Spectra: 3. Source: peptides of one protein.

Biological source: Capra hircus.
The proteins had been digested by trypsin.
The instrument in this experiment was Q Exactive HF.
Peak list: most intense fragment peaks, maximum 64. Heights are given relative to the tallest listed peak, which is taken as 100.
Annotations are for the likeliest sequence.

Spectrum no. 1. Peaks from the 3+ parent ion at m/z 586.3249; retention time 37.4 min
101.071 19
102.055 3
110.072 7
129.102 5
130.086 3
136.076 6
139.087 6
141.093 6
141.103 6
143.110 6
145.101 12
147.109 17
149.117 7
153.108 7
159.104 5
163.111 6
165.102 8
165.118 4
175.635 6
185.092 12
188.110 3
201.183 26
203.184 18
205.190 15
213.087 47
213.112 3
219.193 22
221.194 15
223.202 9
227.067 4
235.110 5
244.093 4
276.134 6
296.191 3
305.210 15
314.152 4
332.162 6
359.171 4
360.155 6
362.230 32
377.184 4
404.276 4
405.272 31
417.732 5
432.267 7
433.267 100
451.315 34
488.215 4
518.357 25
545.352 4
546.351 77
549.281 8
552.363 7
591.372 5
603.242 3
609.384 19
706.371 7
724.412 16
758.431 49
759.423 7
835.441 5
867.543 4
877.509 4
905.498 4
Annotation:
451.32: y1
552.36: y2
609.38: y3
724.41: y4
362.23: b1
433.27: b2
546.35: b3
758.43: b5
905.50: b6
591.37: y3-H2O
296.19: y3-H2O²⁺
835.44: y5-NH3
417.73: y5-H2O²⁺
405.27: a2
518.36: a3
877.51: a6
185.09: internal PD-CO
213.09: internal PD
244.09: internal QD
276.13: internal FQ
360.16: internal PDF
603.24: internal PDFQD
101.07: Imm-Q
305.21: whole tag
Sequence: [iTRAQ8plex]-GALPDFQDGTK[iTRAQ8plex]
Confidence: very high, 99%

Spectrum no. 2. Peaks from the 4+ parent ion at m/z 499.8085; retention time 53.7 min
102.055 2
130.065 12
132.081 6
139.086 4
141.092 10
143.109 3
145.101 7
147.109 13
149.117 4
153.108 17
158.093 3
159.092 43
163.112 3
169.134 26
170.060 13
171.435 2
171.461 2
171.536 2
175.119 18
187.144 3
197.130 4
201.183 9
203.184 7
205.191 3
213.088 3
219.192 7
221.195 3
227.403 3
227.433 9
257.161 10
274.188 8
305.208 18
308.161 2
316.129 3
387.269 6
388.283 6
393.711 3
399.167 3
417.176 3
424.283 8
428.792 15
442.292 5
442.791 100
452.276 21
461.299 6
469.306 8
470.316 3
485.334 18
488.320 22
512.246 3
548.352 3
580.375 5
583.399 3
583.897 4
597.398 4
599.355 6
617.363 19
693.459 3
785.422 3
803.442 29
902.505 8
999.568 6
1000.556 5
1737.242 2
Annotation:
175.12: y1
274.19: y2
387.27: y3
488.32: y4
617.36: y5
803.44: y6
902.51: y7
999.57: y8
452.28: b1
442.79: b2²⁺
597.40: b5²⁺
158.09: y1-NH3
257.16: y2-NH3
470.32: y4-H2O
599.36: y5-H2O
785.42: y6-H2O
393.71: y6-NH3²⁺
424.28: a1
169.13: internal PV-CO
197.13: internal PV
316.13: internal WE
399.17: internal WET-H2O
417.18: internal WET
102.06: Imm-E
159.09: Imm-W
Sequence: [iTRAQ8plex]-FK[iTRAQ8plex]LPVWETIVR
Confidence: very high, 99%

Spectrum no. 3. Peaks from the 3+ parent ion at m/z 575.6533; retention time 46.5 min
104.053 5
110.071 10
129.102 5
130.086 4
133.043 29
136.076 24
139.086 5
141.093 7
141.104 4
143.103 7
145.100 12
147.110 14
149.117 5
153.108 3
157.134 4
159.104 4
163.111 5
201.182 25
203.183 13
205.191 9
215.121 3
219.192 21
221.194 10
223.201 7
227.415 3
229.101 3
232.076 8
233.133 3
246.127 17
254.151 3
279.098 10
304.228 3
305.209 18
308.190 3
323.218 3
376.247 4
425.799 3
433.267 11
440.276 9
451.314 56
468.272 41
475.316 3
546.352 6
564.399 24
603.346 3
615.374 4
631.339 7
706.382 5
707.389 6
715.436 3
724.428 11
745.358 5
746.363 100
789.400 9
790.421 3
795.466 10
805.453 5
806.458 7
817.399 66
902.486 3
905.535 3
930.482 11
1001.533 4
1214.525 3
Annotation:
451.31: y1
564.40: y2
724.43: y3
795.47: y4
468.27: b1
631.34: b2
746.36: b3
817.40: b4
930.48: b5
440.28: a1
603.35: a2
789.40: a4
902.49: a5
232.08: internal AC[Carbamidomethyl]
279.10: internal YD
133.04: Imm-C(cam)
136.08: Imm-Y
305.21: whole tag
Sequence: [iTRAQ8plex]-YYDAIAC[Carbamidomethyl]LK[iTRAQ8plex]
Confidence: very high, 99%

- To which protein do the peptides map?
  peptidylprolyl isomerase (AIP, A0A8C2RMQ7).

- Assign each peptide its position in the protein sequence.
  GALPDFQDGTK (23-33), FKLPVWETIVR (68-78), YYDAIACLK (202-210).

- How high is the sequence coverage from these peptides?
  31 of 367 residues (8%).